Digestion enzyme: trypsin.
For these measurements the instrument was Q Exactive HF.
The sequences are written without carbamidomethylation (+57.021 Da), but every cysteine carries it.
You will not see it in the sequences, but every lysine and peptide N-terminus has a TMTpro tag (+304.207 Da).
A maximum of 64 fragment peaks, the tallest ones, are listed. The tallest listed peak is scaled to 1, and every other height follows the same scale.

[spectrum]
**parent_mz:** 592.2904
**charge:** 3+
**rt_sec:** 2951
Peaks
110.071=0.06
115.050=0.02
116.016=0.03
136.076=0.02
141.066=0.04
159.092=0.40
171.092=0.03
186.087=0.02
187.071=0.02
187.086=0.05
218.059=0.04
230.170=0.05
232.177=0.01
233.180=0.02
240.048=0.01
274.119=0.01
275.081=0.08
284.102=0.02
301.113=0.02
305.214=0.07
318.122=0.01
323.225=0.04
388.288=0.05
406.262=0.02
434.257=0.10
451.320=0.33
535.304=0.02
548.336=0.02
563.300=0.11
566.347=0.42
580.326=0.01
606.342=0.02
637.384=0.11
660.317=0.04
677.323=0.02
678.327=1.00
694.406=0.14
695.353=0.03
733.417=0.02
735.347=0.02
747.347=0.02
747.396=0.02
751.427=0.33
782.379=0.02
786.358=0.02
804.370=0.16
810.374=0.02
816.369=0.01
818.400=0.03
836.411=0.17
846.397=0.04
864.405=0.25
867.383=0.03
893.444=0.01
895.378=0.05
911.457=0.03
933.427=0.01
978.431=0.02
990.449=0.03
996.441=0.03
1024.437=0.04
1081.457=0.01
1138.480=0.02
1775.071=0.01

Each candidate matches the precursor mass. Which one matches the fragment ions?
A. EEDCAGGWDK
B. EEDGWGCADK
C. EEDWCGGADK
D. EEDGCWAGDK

The answer is C, EEDWCGGADK.

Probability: 0.99
Peaks accounted for: 115.050 internal GG, 159.092 immonium W, 186.087 internal GGA, 187.071 internal AD, 218.059 internal CG, 275.081 internal CGG, 301.113 internal GGAD, 305.214 cleaved tag, 406.262 a1+, 434.257 b1+, 451.320 y1+, 535.304 a2+, 548.336 y2-H2O+, 563.300 b2+, 566.347 y2+, 637.384 y3+, 660.317 b3-H2O+, 678.327 b3+, 694.406 y4+, 733.417 y5-H2O+, 751.427 y5+, 836.411 a4+, 846.397 b4-H2O+, 864.405 b4+, 893.444 y6-H2O+, 911.457 y6+, 996.441 a5+, 1024.437 b5+, 1081.457 b6+, 1138.480 b7+